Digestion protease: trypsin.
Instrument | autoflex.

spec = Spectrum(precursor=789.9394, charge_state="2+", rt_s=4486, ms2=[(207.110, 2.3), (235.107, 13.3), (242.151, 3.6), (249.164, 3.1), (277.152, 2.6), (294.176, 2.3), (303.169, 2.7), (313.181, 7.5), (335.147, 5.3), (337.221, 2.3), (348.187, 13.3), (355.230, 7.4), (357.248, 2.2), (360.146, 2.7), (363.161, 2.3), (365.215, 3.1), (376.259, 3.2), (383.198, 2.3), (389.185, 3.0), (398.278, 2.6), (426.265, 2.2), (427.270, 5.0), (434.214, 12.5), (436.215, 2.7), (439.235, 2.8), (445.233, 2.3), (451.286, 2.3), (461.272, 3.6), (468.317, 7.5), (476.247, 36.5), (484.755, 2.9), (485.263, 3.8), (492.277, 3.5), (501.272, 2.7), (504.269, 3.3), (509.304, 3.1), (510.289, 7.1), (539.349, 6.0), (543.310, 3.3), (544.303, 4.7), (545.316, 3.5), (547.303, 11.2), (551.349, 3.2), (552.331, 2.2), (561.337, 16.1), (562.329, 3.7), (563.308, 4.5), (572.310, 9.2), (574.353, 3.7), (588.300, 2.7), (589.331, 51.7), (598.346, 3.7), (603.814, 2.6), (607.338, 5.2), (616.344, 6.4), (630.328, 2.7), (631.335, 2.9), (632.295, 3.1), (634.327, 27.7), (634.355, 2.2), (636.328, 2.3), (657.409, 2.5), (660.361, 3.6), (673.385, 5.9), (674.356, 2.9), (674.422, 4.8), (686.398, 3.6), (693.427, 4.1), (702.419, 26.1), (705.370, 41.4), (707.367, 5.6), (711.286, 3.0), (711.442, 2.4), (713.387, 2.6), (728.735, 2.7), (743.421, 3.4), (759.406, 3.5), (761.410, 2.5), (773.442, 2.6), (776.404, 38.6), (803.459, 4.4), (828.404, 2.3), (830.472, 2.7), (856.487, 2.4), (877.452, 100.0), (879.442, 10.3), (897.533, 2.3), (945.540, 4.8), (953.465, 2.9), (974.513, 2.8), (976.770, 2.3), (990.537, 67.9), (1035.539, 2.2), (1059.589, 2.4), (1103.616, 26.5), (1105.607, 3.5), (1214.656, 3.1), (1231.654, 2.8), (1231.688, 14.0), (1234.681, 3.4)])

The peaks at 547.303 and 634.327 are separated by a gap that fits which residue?
A difference of 87.024 is observed; it matches serine (S), residue mass 87.032.

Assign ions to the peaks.
y2 = 335.147, y3 = 434.214, y4 = 547.303, y5 = 634.327, y6 = 705.370, y7 = 776.404, y8 = 877.452, y8(2+) = 439.235, y9 = 990.537, y10 = 1103.616, y11 = 1231.688, y11(2+) = 616.344, b2 = 235.107, b3 = 348.187, b4 = 476.247, b5 = 589.331, b6 = 702.419, b7 = 803.459, b9 = 945.540, y10-H2O(2+) = 543.310, y11-NH3 = 1214.656, y11-H2O(2+) = 607.338, b5-NH3 = 572.310, b8-H2O = 856.487, a2 = 207.110, a5 = 561.337, a6 = 674.422, internal-IQ = 242.151, internal-IQL = 355.230, internal-IQLI = 468.317

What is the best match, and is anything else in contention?
1. YAIQLITAASLVC(cam)R, probability 99%

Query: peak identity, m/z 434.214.
Assignment for m/z 434.214: y3, i.e. the last 3 residues (VCR), charge 1+.

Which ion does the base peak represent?
For m/z 877.452, the assignment is y8: the last 8 residues (TAASLVCR), charge 1+.

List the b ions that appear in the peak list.
b2, b3, b4, b5, b6, b7 and b9.

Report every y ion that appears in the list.
y2, y3, y4, y5, y6, y7, y8, y9, y10 and y11.